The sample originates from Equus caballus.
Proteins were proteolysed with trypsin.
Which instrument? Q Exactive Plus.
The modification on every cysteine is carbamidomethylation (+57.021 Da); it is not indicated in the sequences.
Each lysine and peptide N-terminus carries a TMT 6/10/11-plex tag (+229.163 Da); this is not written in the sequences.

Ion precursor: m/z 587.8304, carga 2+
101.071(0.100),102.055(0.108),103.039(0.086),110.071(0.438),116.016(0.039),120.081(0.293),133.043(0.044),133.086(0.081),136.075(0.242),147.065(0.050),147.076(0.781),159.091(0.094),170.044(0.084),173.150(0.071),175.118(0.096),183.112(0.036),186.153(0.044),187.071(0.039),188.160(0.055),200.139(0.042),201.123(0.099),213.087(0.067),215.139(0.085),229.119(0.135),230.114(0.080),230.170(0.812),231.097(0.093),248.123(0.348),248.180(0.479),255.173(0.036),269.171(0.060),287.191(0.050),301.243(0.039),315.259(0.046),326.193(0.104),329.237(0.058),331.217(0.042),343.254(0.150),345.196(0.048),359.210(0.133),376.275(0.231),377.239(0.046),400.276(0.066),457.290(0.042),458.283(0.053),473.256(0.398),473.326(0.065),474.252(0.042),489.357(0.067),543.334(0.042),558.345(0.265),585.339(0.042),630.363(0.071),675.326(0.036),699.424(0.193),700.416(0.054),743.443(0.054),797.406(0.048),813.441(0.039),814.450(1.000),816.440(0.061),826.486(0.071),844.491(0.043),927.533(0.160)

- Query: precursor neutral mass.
  1173.646 Da, found by subtracting 1.00728 from the m/z and multiplying the difference by 2.

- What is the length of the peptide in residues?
  The peptide has 8 residues.

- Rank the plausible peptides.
  ENIIDLTQ 0.98

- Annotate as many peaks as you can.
  101.071	imm(Q)
102.055	imm(E)
147.076	y1
230.114	y2-H2O
230.170	intact tag
231.097	y2-NH3
248.123	y2
331.217	a1
359.210	b1
473.256	b2
558.345	a3
699.424	b4
814.450	b5
816.440	y7
927.533	b6

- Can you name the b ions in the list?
  b1, b2, b4, b5 and b6.